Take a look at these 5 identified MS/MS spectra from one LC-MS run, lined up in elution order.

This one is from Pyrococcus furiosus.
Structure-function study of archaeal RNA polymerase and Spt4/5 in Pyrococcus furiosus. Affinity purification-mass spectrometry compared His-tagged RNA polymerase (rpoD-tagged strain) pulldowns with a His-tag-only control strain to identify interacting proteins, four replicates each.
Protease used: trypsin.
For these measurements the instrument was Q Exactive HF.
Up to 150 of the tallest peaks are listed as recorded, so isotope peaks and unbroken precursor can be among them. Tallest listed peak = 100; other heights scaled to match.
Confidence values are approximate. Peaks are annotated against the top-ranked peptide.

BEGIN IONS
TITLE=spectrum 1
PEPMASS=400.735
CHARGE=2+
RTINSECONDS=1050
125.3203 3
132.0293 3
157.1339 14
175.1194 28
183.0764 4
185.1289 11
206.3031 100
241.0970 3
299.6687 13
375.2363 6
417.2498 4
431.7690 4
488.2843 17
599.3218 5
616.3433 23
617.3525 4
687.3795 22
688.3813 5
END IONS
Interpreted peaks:
175.1194: y1
417.2498: y3
488.2843: y4
616.3433: y5
687.3795: y6
185.1289: b2
599.3218: y5-NH3
299.6687: y5-H2O²⁺
157.1339: a2
617.3525: y5 13C
688.3813: y6 13C
Sequence: LAQALER 0.99
Molecular formula: C34H61N11O11

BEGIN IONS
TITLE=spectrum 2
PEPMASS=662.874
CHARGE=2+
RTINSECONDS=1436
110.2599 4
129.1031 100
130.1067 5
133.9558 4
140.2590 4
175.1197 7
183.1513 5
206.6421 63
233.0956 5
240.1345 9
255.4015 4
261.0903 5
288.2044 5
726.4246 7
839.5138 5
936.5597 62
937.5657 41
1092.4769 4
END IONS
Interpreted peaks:
175.1197: y1
288.2044: y2
726.4246: y6
839.5138: y7
936.5597: y8
261.0903: b2
233.0956: a2
937.5657: y8 13C
Sequence: MEKPLTLSHIR 0.99
Molecular formula: C58H101N17O16S

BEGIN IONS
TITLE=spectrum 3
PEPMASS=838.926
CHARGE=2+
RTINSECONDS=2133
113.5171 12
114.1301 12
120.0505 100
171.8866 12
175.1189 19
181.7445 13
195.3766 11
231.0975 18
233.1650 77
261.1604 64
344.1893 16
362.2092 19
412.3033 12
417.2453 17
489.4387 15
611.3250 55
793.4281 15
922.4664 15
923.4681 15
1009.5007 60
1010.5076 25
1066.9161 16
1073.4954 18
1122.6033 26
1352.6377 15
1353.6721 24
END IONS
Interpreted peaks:
175.1189: y1
417.2453: y3
611.3250: y5
1073.4954: y9
261.1604: b2
362.2092: b3
793.4281: y7-CH4SO
1009.5007: y9-CH4SO
233.1650: a2
1010.5076: y9-CH4SO 13C
Sequence: LFTELSEM(+15.99)VGHIER 0.90
Molecular formula: C73H117N19O24S

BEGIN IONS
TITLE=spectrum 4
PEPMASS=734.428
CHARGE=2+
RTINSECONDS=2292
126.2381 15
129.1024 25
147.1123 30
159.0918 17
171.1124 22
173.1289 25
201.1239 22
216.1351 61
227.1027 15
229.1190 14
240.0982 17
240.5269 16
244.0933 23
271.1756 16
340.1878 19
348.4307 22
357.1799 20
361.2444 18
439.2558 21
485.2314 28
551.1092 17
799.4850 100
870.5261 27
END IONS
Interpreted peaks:
147.1123: y1
361.2444: y3
799.4850: y7
870.5261: y8
229.1190: b2
357.1799: b3
485.2314: b4
129.1024: y1-H2O
201.1239: a2
227.1027: int. PE
244.0933: int. DQ
340.1878: int. PEI
439.2558: int. PEIV
Sequence: LDQQLAPEIVTIK 0.99
Molecular formula: C66H114N16O21

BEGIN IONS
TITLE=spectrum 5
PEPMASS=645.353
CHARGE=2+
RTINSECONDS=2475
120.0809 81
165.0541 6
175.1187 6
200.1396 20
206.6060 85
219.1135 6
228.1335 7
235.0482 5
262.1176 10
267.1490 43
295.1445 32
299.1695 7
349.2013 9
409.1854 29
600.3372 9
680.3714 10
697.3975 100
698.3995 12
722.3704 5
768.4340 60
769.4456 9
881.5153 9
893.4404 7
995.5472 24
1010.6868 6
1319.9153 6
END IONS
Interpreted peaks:
175.1187: y1
600.3372: y5
697.3975: y6
349.2013: y6²⁺
768.4340: y7
881.5153: y8
295.1445: b2
409.1854: b3
680.3714: y6-NH3
267.1490: a2
200.1396: int. NI-CO
228.1335: int. NI
262.1176: int. FN
299.1695: int. NIA
120.0809: immonium F
698.3995: y6 13C
Sequence: FFNIAPPITNR 0.99
Molecular formula: C61H92N16O15